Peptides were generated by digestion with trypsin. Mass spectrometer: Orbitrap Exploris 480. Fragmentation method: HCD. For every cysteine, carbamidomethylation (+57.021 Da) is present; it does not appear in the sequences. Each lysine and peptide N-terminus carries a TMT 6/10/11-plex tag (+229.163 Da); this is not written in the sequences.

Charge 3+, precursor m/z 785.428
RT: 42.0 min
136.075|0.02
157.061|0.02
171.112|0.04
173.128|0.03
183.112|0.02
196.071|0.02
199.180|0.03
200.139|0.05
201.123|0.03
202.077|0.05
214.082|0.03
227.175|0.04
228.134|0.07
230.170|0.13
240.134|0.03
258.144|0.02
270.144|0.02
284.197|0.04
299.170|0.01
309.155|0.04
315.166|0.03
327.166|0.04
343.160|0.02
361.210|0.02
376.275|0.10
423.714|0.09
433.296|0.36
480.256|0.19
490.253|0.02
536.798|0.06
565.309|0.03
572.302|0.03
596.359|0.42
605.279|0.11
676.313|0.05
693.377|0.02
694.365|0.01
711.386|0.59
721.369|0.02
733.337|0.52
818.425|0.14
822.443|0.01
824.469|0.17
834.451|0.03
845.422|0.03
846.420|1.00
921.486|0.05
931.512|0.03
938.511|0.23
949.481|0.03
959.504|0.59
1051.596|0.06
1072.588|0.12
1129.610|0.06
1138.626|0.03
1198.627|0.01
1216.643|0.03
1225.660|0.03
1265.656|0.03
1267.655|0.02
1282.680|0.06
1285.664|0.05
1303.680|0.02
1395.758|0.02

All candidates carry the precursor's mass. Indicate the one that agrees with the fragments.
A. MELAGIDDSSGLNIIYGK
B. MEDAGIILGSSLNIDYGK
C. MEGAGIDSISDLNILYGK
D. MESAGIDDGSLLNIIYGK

B; MEDAGIILGSSLNIDYGK.

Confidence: 99%
Ion assignments:
| m/z | ion |
|---|---|
| 376.275 | y_1 +K |
| 433.296 | y_2 +G |
| 596.359 | y_3 +Y |
| 711.386 | y_4 +D |
| 824.469 | y_5 +I |
| 938.511 | y_6 +N |
| 1051.596 | y_7 +L |
| 1138.626 | y_8 +S |
| 1225.660 | y_9 +S |
| 1282.680 | y_10 +G |
| 1395.758 | y_11 +L |
| 361.210 | b_1 +M |
| 490.253 | b_2 +E |
| 605.279 | b_3 +D |
| 676.313 | b_4 +A |
| 733.337 | b_5 +G |
| 846.420 | b_6 +I |
| 959.504 | b_7 +I |
| 1072.588 | b_8 +L |
| 1129.610 | b_9 +G |
| 1216.643 | b_10 +S |
| 1303.680 | b_11 +S |
| 693.377 | y_4-H2O |
| 694.365 | y_4-NH3 |
| 921.486 | y_6-NH3 |
| 1265.656 | y_10-NH3 |
| 1198.627 | b_10-H2O |
| 1285.664 | b_11-H2O |
| 818.425 | a_6 |
| 931.512 | a_7 |
| 171.112 | internal-GI |
| 173.128 | internal-SL-CO |
| 183.112 | internal-SL-H2O |
| 199.180 | internal-II-CO |
| 200.139 | internal-LN-CO |
| 201.123 | internal-SL |
| 227.175 | internal-II |
| 228.134 | internal-LN |
| 240.134 | internal-LGS-H2O |
| 258.144 | internal-LGS |
| 284.197 | internal-GII |
| 315.166 | internal-SLN |
| 343.160 | internal-NID |
| 136.075 | Imm-Y |
| 230.170 | tag ion |